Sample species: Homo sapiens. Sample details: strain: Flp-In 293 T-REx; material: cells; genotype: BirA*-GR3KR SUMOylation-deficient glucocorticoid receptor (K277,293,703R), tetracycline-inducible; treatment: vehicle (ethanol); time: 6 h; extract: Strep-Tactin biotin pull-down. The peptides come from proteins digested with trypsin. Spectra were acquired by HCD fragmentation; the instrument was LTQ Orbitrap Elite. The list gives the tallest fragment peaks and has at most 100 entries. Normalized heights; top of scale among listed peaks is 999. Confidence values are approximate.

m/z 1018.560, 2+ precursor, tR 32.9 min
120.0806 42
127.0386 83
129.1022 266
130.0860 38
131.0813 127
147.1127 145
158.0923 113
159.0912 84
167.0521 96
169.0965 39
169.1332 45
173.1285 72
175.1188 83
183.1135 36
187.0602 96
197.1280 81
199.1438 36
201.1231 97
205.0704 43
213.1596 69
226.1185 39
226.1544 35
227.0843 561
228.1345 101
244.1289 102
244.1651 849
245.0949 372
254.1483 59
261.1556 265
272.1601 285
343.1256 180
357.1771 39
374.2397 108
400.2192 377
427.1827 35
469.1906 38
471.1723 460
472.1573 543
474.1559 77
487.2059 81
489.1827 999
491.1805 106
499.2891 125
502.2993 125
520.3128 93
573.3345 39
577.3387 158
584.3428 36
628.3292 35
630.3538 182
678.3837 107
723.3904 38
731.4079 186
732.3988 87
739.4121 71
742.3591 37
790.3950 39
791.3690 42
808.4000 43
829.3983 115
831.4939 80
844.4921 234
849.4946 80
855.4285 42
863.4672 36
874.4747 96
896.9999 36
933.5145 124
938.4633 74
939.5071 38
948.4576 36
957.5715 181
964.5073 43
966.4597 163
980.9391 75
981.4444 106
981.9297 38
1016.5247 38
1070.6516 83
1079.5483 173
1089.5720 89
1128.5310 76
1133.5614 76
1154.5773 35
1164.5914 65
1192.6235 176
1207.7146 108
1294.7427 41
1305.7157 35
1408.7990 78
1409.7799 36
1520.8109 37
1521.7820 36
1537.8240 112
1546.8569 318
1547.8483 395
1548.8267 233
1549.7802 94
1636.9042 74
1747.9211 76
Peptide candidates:
- (cam)-TIQVENSHLILTGAGALNK (prob. 0.90)
Theoretical neutral mass: 2035.1062 Da; From protein: Acetyl-CoA carboxylase 1 (ACACA, Q13085); Protein positions: 1838-1856; Taxon: Homo sapiens; Measured neutral mass: 2035.105 Da; Residues whose order the peaks leave open: G15-A16
Annotated peaks: 129.1022 is y1-H2O | 130.0860 is y1-NH3 | 131.0813 is a1 | 147.1127 is y1 | 244.1289 is y2-NH3 | 244.1651 is a2 | 254.1483 is b2-H2O | 261.1556 is y2 | 272.1601 is b2 | 357.1771 is int(QVE) | 374.2397 is y3 | 400.2192 is b3 | 499.2891 is b4 | 502.2993 is y5 | 573.3345 is y6 | 628.3292 is b5 | 630.3538 is y7 | 723.3904 is b13-H2O²⁺ | 731.4079 is y8 | 732.3988 is b13²⁺ | 742.3591 is b6 | 829.3983 is b7 | 844.4921 is y9 | 874.4747 is y17-NH3²⁺ | 938.4633 is a8 | 939.5071 is y18²⁺ | 948.4576 is b8-H2O | 957.5715 is y10 | 966.4597 is b8 | 1070.6516 is y11 | 1079.5483 is b9 | 1192.6235 is b10 | 1207.7146 is y12 | 1294.7427 is y13 | 1305.7157 is b11 | 1408.7990 is y14 | 1520.8109 is y15-NH3 | 1537.8240 is y15 | 1636.9042 is y16 | 1747.9211 is y17-NH3